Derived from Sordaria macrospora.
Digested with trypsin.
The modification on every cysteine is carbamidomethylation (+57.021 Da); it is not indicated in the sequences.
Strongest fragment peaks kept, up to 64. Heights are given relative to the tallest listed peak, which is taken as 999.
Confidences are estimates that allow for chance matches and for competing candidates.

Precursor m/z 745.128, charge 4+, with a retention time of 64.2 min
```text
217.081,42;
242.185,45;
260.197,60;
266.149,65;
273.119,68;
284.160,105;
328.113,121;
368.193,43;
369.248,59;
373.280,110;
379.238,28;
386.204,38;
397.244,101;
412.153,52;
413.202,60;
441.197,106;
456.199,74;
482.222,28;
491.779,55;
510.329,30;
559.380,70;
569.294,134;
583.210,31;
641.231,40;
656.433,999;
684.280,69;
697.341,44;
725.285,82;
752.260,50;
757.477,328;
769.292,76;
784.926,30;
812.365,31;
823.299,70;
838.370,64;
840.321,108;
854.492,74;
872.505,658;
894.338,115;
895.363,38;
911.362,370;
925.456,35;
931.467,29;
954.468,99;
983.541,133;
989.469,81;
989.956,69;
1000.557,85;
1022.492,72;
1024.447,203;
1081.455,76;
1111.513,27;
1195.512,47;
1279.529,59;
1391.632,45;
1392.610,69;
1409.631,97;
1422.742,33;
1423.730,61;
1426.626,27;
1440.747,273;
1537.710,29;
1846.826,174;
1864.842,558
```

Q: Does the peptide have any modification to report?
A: Negative.

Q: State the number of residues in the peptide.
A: 27 residues in total.

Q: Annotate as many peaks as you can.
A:
ion	m/z
y6	656.433
y8	872.505
b17	1864.842
b8	911.362
y7	757.477
y13	1440.747
b9	1024.447
b17-H2O	1846.826
y9-NH3	983.541
PDD internal	328.113
b8-NH3	894.338
y3	373.280
b7	840.321
PDDL internal	441.197
PSV internal	284.160
PSVL internal	397.244
b13	1409.631
y9	1000.557
b18++	989.469
b6	769.292
b10	1081.455
y8-H2O	854.492
b7-NH3	823.299
y5	559.380
b13-NH3	1392.610
PDDLQD internal	684.280
GNT internal	273.119
PSV-H2O internal	266.149
y13-NH3	1423.730
y2	260.197
b12-NH3	1279.529
y9-H2O++	491.779
b7-NH3++	412.153
b6-NH3	752.260
b11	1195.512
b13-H2O	1391.632
y2-H2O	242.185
DT internal	217.081
b5	641.231
LGNT internal	386.204
y13-H2O	1422.742
PSVLL internal	510.329
y14++	784.926
b14	1537.710
y7++	379.238

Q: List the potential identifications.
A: WSDDHQAALGNTLKPDDLQDTPSVLLK (99%)

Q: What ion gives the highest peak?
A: That peak, m/z 656.433, is y6: the last 6 residues (PSVLLK), charge 1+.

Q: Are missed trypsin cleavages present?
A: Missed cleavages: none.

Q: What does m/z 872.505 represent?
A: What appears at m/z 872.505 is y8, namely the last 8 residues (DTPSVLLK), charge 1+.

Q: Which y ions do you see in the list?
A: y2, y3, y5, y6, y7, y8, y9, y13 and y14.